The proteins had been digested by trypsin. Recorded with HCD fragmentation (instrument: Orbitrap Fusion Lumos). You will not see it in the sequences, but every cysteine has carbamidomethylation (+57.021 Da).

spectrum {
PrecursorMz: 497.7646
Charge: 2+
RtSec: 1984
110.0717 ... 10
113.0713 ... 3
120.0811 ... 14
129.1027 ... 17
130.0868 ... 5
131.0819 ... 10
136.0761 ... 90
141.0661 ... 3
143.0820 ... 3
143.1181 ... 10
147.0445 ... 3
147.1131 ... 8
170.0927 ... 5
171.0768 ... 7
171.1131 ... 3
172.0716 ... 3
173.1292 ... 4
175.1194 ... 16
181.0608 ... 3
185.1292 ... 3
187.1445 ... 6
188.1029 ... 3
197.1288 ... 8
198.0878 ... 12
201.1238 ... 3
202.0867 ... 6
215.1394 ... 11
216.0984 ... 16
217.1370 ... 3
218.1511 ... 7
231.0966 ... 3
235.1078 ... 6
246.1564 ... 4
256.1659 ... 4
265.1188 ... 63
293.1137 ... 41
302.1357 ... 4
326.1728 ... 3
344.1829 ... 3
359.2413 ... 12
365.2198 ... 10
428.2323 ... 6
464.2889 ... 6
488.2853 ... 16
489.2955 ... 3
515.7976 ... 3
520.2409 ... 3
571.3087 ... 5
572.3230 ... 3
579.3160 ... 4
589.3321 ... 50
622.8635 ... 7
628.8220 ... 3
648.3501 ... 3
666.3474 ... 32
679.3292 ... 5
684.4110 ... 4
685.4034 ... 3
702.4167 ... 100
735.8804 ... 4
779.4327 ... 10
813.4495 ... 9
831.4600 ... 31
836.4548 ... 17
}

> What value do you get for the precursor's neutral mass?
It is 993.515 Da, since (m/z − 1.00728) × 2 gives that value.

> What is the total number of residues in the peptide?
8 residues in total.

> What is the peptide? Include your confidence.
YELTELAR (99%)

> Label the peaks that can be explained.
imm Y = 136.0761 | y1 = 175.1194 | int LA = 185.1292 | int LT-CO = 187.1445 | int LT-H2O = 197.1288 | int LT = 215.1394 | int TE = 231.0966 | y2 = 246.1564 | a2 = 265.1188 | b2 = 293.1137 | int ELT-H2O = 326.1728 | int ELT = 344.1829 | y3 = 359.2413 | y4 = 488.2853 | y5 = 589.3321 | y6-H2O = 684.4110 | y6 = 702.4167 | y7-H2O = 813.4495 | y7 = 831.4600

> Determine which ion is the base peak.
What appears at m/z 702.4167 is y6, namely the last 6 residues (LTELAR), charge 1+.

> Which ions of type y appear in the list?
y1, y2, y3, y4, y5, y6 and y7.